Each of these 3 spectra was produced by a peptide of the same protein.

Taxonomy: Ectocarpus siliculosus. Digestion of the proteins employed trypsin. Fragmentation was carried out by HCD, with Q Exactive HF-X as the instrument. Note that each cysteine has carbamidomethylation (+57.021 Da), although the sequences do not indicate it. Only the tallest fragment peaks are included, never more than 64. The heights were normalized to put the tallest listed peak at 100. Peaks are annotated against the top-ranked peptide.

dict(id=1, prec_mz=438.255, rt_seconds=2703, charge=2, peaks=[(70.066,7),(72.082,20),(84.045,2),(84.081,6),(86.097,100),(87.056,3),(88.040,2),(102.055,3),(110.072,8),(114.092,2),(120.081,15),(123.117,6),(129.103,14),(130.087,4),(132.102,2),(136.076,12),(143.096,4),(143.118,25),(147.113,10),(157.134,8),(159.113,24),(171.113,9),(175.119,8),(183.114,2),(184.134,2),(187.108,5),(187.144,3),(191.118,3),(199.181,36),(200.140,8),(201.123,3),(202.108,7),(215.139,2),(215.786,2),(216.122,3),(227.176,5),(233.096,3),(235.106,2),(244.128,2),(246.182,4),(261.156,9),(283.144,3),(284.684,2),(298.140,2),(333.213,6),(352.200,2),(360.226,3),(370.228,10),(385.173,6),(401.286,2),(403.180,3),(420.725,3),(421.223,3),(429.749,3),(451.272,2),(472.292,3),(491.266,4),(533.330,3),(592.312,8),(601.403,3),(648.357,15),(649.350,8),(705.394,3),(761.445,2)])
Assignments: 147.11 y1 +K; 261.16 y2 +N; 360.23 y3 +V; 491.27 y4 +M; 592.31 y5 +T; 705.39 y6 +I; 171.11 b2 +GL; 129.10 y1-H2O; 130.09 y1-NH3; 244.13 y2-NH3; 143.12 a2; 187.14 int. IT-CO; 199.18 int. LI-CO; 215.14 int. IT; 227.18 int. LI; 233.10 int. TM; 72.08 imm. V; 84.08 imm. K-NH3; 86.10 imm. L/I; 87.06 imm. N
Peptide matches:
1. GLITMVNK [0.99]

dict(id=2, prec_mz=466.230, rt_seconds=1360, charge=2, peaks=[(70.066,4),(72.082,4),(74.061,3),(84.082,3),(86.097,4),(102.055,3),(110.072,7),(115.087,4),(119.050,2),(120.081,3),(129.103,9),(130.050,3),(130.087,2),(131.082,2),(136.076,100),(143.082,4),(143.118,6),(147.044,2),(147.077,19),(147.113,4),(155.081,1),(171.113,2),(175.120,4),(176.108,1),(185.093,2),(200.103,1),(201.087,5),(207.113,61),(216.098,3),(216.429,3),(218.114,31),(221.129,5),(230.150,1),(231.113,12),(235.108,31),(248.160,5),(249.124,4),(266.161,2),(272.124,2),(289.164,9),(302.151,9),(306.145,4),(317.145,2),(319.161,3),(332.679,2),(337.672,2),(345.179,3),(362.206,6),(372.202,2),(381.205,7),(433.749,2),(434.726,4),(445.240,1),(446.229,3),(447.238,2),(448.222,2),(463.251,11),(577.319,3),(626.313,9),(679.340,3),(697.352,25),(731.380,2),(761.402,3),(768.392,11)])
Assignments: 147.11 y1 +K; 248.16 y2 +T; 362.21 y3 +N; 463.25 y4 +T; 626.31 y5 +Y; 697.35 y6 +A; 768.39 y7 +A; 235.11 b2 +YA; 306.15 b3 +A; 129.10 y1-H2O; 130.09 y1-NH3; 230.15 y2-H2O; 345.18 y3-NH3; 445.24 y4-H2O; 446.23 y4-NH3; 679.34 y6-H2O; 207.11 a2; 115.09 int. AA-CO; 143.08 int. AA; 216.10 int. TN; 317.15 int. TNT; 74.06 imm. T; 84.08 imm. K-NH3; 136.08 imm. Y
Peptide matches:
1. YAAYTNTK [0.99]

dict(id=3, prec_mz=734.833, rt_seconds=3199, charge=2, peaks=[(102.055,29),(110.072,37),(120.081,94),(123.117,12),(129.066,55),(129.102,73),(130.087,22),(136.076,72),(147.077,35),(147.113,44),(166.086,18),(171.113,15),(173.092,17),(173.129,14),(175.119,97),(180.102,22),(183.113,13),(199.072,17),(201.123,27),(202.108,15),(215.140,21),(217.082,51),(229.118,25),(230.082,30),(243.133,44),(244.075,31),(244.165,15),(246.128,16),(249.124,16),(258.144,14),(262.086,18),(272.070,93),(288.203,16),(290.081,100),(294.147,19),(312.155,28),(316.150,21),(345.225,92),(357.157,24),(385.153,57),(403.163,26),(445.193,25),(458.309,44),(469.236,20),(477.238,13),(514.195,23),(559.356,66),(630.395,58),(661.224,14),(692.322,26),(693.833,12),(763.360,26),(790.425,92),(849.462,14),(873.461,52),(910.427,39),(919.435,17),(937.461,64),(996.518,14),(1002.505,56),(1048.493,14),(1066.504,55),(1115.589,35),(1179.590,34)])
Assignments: 175.12 y1 +R; 288.20 y2 +I; 345.23 y3 +G; 458.31 y4 +L; 559.36 y5 +T; 630.40 y6 +A; 790.43 y7 +C; 937.46 y8 +M(ox); 469.24 y8^2; 1066.50 y9 +E; 1179.59 y10 +L; 290.08 b2 +EC; 403.16 b3 +L; 873.46 y8-CH4SO; 1002.51 y9-CH4SO; 1048.49 y9-H2O; 1115.59 y10-CH4SO; 272.07 b2-H2O; 385.15 b3-H2O; 514.20 b4-H2O; 102.06 a1; 262.09 a2; 171.11 int. LG; 173.09 int. AT; 215.14 int. TL; 243.13 int. LE
Peptide matches:
1. ECLEM(ox)CATLGIR [0.99]

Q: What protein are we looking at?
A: 30S ribosomal protein S15 (Esi_0052_0010, D8LP06).

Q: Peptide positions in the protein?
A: GLITMVNK (148-155), ECLEMCATLGIR (170-181), YAAYTNTK (195-202).

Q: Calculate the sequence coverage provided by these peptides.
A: 12% coverage, from 28 of 240 residues.